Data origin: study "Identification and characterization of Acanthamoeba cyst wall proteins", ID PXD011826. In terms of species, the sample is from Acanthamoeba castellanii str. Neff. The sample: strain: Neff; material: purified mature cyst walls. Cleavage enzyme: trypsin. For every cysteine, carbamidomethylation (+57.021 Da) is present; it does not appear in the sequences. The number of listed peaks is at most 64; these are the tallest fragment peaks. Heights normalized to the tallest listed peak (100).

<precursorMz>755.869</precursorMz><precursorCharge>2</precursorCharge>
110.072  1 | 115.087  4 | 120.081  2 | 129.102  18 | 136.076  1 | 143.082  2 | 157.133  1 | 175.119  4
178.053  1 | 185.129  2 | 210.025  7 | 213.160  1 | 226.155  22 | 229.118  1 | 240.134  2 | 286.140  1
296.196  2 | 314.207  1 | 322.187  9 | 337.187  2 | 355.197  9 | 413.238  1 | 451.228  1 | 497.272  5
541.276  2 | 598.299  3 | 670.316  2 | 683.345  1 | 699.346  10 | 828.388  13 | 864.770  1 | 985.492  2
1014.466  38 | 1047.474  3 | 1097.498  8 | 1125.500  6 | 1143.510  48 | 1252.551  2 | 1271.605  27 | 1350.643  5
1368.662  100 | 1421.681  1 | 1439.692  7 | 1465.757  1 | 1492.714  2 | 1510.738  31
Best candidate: AAPKEWETFEFR (very high)
Mods: none | Elemental formula: C71H99N17O20 | Calculated monoisotopic mass: 1509.7252 Da | Share of listed intensity explained: 86% | Bond coverage: 11 of 11 | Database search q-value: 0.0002
Peak assignments:
a2+ 115.087
F immonium 120.081
b2+ 143.082
y1+ 175.119
int(PK) 226.155
b3+ 240.134
y2+ 322.187
int(PKE-H2O) 337.187
int(PKE) 355.197
y3+ 451.228
b5+ 497.272
int(PKEW) 541.276
y4+ 598.299
int(PKEWE) 670.316
b6+ 683.345
y5+ 699.346
y6+ 828.388
y7+ 1014.466
y8-H2O+ 1125.500
y8+ 1143.510
y9+ 1271.605
y10-H2O+ 1350.643
y10+ 1368.662
y11-H2O+ 1421.681
y11+ 1439.692
parent+ 1510.738